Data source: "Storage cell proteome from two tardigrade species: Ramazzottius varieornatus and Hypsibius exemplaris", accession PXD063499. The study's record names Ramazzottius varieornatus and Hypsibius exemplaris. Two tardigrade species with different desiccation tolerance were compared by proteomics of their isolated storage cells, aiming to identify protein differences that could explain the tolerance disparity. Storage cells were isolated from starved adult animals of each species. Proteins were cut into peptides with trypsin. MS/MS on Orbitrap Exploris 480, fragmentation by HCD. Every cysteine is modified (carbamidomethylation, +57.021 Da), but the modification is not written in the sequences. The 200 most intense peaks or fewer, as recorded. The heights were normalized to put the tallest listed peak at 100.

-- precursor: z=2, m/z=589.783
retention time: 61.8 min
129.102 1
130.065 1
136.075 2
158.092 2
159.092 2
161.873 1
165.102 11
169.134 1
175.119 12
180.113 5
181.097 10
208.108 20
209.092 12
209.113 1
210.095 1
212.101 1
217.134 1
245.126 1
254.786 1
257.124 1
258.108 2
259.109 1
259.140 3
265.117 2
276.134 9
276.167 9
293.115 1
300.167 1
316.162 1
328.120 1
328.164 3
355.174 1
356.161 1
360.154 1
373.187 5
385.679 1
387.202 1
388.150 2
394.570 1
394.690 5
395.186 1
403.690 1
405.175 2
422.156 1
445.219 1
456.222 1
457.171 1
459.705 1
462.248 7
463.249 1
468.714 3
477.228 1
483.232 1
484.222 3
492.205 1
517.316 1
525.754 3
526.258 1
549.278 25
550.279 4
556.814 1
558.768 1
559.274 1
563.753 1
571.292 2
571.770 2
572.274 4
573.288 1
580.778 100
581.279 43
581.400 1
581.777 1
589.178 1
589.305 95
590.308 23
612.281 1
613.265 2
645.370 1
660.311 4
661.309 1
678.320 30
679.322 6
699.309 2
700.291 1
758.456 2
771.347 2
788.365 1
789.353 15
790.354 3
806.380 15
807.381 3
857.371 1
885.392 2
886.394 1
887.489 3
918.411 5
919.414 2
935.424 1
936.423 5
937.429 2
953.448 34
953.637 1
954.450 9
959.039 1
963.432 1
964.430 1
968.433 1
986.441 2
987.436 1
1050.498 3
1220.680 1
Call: QPFQESWTR
Posterior probability: 99%
Not ruled out: none
PTMs: none
Chemical formula: C53H75N15O16
Matched intensity: 67%
Residues whose order the peaks leave open: none
Interpreted peaks: 158.092 y1-NH3; 159.092 Imm-W; 175.119 y1; 208.108 b2-H2O; 209.092 b2-NH3; 209.113 b2-H2O iso1; 210.095 b2-NH3 iso1; 258.108 internal QE; 259.140 y2-NH3; 276.134 internal FQ; 276.167 y2; 355.174 b3-H2O; 356.161 b3-NH3; 373.187 b3; 394.690 y6-H2O 2+; 403.690 y6 2+; 405.175 internal FQE; 445.219 y3-NH3; 462.248 y3; 463.249 y3 iso1; 468.714 y7-NH3 2+; 477.228 y7 2+; 483.232 b4-H2O; 484.222 b4-NH3; 492.205 internal FQES; 525.754 y8 2+; 526.258 y8 2+ iso1; 549.278 y4; 550.279 y4 iso1; 580.778 precursor-H2O 2+; 581.279 precursor-H2O 2+ iso1; 581.777 precursor-H2O 2+ iso2; 612.281 b5-H2O; 613.265 b5-NH3; 660.311 y5-H2O; 661.309 y5-H2O iso1; 678.320 y5; 679.322 y5 iso1; 699.309 b6-H2O; 700.291 b6-NH3; 788.365 y6-H2O; 789.353 y6-NH3; 790.354 y6-NH3 iso1; 806.380 y6; 807.381 y6 iso1; 885.392 b7-H2O; 886.394 b7-H2O iso1; 936.423 y7-NH3; 937.429 y7-NH3 iso1; 953.448 y7; 954.450 y7 iso1; 986.441 b8-H2O; 987.436 b8-H2O iso1; 1050.498 y8
Another precursor seems to contribute: YEELQITAGR, 2+, precursor 590.30. Ions: 293.115 b2; 422.156 b3; 645.370 y6; 758.456 y7; 887.489 y8